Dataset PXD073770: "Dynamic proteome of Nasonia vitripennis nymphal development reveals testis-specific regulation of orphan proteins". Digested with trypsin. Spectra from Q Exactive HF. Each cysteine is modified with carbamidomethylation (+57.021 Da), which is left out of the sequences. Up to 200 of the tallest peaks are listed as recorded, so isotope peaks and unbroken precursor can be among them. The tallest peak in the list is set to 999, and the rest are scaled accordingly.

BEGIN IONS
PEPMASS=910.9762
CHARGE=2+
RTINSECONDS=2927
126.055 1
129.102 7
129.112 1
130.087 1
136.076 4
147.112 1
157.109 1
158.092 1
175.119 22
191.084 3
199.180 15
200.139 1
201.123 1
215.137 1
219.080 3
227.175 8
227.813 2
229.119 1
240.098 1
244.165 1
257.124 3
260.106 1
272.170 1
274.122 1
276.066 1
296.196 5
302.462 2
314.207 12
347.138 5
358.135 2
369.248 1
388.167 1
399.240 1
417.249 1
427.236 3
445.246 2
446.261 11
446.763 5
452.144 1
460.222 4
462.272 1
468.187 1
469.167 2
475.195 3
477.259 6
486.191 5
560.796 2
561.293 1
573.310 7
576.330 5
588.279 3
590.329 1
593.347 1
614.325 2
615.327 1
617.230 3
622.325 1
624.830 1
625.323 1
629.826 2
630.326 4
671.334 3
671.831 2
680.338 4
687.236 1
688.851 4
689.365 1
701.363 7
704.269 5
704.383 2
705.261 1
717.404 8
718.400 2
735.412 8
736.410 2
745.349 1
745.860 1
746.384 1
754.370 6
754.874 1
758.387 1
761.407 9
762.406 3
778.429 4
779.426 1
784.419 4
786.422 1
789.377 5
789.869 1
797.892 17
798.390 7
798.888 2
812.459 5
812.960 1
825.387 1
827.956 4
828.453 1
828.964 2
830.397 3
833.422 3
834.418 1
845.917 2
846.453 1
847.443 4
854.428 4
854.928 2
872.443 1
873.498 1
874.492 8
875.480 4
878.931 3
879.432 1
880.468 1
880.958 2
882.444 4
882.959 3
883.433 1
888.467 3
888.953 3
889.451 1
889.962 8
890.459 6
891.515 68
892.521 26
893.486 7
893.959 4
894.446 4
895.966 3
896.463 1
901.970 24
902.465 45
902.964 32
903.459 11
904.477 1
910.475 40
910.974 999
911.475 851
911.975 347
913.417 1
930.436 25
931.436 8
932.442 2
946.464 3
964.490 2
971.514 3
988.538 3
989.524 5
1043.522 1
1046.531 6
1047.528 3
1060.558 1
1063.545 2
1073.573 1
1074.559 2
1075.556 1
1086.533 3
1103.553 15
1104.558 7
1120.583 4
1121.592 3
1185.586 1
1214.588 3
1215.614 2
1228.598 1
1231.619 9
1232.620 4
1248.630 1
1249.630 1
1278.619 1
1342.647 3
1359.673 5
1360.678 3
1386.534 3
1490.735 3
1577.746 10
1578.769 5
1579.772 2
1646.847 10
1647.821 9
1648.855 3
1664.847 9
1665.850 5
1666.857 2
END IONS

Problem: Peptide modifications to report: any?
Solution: None to report.

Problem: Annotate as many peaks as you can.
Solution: 129.11 immonium R, 136.08 immonium Y, 157.11 y_1-18, 158.09 y_1-17, 175.12 y_1, 191.08 SM-28 internal, 199.18 a_2, 201.12 IS internal, 219.08 SM internal, 227.18 b_2, 229.12 DL internal, 257.12 QQ internal, 260.11 MQ internal, 296.20 b_3-18, 314.21 b_3, 347.14 SMQ internal, 358.14 QGGD internal, 388.17 MQQ internal, 417.25 a_4, 427.24 b_4-18, 445.25 b_4, 460.22 ISMQ internal, 475.20 SMQQ internal, 477.26 y_3-17, 560.80 y_10^2+, 561.29 y_10^2+ 13C, 573.31 b_5, 576.33 y_4-17, 593.35 y_4, 624.83 y_11^2+, 680.34 y_12-17^2+, 688.85 y_12^2+, 701.36 b_6, 704.38 y_5-17, 745.86 y_13-17^2+, 754.37 y_13^2+, 754.87 y_13^2+ 13C, 758.39 b_7, 761.41 y_6-17, 762.41 y_6-17 13C, 778.43 y_6, 779.43 y_6 13C, 789.38 y_14-17^2+, 797.89 y_14^2+, 798.39 y_14^2+ 13C, 798.89 y_14^2+ 13C2, 845.92 y_15-17^2+, 854.43 y_15^2+, 854.93 y_15^2+ 13C, 874.49 y_7-17, 891.52 y_7, 892.52 y_7 13C, 901.97 p-18^2+, 902.47 p-17^2+, 902.96 p-17^2+ 13C, 903.46 p-17^2+ 13C2, 910.97 p^2+, 911.48 p^2+ 13C, 911.98 p^2+ 13C2, 913.42 b_9-17, 930.44 b_9, 931.44 b_9 13C, 932.44 b_9 13C2, 988.54 y_8-18, 989.52 y_8-17, 1043.52 b_10, 1046.53 y_9-17, 1047.53 y_9-17 13C, 1103.55 y_10-17, 1104.56 y_10-17 13C, 1120.58 y_10, 1121.59 y_10 13C, 1228.60 b_12, 1231.62 y_11-17, 1232.62 y_11-17 13C, 1248.63 y_11, 1249.63 y_11 13C, 1359.67 y_12-17, 1360.68 y_12-17 13C, 1490.74 b_14, 1577.75 y_14-17, 1646.85 b_15

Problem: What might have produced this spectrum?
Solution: IISMQQGGDLGQVYRR
Confidence: 99%

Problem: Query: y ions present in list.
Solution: y1, y4, y6, y7, y10, y11, y12, y13, y14 and y15.